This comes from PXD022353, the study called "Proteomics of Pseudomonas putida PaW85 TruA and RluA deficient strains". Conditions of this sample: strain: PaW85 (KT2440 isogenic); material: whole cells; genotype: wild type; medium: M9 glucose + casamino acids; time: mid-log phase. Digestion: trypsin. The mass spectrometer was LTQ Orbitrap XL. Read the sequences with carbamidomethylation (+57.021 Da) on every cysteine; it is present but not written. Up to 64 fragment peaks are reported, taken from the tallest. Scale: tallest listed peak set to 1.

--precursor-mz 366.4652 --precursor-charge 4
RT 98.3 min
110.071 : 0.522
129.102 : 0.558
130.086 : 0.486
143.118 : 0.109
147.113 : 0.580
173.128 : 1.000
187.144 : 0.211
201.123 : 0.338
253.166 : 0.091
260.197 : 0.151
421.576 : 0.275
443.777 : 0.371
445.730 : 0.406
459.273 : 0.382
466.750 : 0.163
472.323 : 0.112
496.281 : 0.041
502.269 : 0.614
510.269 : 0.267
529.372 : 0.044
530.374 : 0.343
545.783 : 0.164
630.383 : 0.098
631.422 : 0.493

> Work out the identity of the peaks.
a2 (173.128), y1 (147.113), y1-H2O (129.102), immonium H (110.071), y1-NH3 (130.086), y12^3+ (459.273), b2 (201.123), y11^3+ (421.576), b9^2+ (510.269), y3^2+ (187.144), b10^2+ (545.783), y2 (260.197), y6 (630.383), y9-H2O^2+ (496.281)

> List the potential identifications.
- SLRPLEHGEALLK (99%)